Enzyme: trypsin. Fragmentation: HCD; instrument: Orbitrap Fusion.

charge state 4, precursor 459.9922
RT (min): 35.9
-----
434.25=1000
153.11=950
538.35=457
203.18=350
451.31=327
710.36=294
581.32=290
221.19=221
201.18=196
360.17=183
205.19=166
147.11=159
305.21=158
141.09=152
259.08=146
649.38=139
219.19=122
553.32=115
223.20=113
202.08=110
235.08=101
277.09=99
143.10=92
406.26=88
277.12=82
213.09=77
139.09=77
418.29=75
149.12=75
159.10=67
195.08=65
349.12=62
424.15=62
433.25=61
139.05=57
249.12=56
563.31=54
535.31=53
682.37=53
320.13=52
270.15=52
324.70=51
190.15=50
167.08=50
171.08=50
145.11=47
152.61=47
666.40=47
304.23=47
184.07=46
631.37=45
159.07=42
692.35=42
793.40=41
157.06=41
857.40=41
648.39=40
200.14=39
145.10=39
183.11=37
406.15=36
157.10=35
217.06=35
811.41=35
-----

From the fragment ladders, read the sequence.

The precursor appears at m/z 459.9922 with charge 4+; its neutral mass is 1835.940 Da.

y series from the C-terminal end, starting value H2O + H+ (19.018):
y1 451.31: +432.29 = K(+304.21)
y2 538.35: +87.04 = S
y3 666.40: +128.05 = Q
Final y -> MH+: 1170.55 = a gap, not read here

Starting from a proton (1.007), the b series reads from the N-terminus:
b1 434.25: +433.24 = E with the terminal +304.21
b2 581.32: +147.07 = F
b3 710.36: +129.04 = E
b4 857.40: +147.04 = M(+15.99)

Joining the ladders at b 857.40 and y 666.40: 314.15 = tentatively Q + W, order unknown

The steps fix [iTRAQ8plex]-EFEM[Oxidation]<gap 314.15>QSK[iTRAQ8plex], where a mass stands for residues that they leave open.

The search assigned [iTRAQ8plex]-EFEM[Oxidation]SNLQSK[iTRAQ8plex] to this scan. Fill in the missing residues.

SNL accounts for the 314.15 gap (calc. 314.159).
The peptide's calculated mass is 1835.955 Da.

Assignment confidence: 99%
Peak labels: {"434.25": "b1", "538.35": "y2", "451.31": "y1", "710.36": "b3", "581.32": "b2", "649.38": "y3-NH3", "553.32": "a2", "406.26": "a1", "349.12": "internal M[Oxidation]SN", "563.31": "b2-H2O", "682.37": "a3", "324.70": "y3-H2O(2+)", "666.40": "y3", "692.35": "b3-H2O", "793.40": "b4-CH4SO", "857.40": "b4", "648.39": "y3-H2O"}